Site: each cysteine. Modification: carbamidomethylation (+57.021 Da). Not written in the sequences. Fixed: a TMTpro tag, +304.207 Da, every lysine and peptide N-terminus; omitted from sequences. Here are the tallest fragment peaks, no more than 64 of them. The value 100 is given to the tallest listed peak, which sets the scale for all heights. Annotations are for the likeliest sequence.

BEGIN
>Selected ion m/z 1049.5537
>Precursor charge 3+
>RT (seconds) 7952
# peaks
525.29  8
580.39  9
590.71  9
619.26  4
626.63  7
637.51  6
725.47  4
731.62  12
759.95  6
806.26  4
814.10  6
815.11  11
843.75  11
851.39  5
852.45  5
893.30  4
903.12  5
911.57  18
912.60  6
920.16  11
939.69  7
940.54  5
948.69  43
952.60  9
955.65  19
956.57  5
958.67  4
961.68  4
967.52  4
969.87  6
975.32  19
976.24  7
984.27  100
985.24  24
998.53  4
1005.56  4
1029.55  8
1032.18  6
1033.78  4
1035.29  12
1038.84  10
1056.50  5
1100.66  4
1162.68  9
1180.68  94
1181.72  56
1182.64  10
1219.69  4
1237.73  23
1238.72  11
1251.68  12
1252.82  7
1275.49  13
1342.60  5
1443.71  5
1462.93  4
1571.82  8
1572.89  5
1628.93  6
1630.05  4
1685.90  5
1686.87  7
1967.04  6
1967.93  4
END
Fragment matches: no assignments
Peptide call: no peptide assigned

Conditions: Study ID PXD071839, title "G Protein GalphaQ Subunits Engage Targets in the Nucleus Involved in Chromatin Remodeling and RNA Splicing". Organism of origin: Homo sapiens. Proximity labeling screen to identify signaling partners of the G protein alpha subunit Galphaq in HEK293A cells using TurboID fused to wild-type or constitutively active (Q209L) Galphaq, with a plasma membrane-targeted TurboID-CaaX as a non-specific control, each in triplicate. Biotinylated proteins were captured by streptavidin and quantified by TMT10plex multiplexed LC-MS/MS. Experimental condition: strain: HEK293A; material: cells; extract: streptavidin pulldown of biotinylated proteins; multiplexed conditions: Galphaq(Q209L)-TurboID, Galphaq(wild type)-TurboID, TurboID-CaaX control. Digestion: trypsin. Instrument: Orbitrap Fusion (fragmentation by CID). MS2 resolution: low (0.5 m/z tolerance).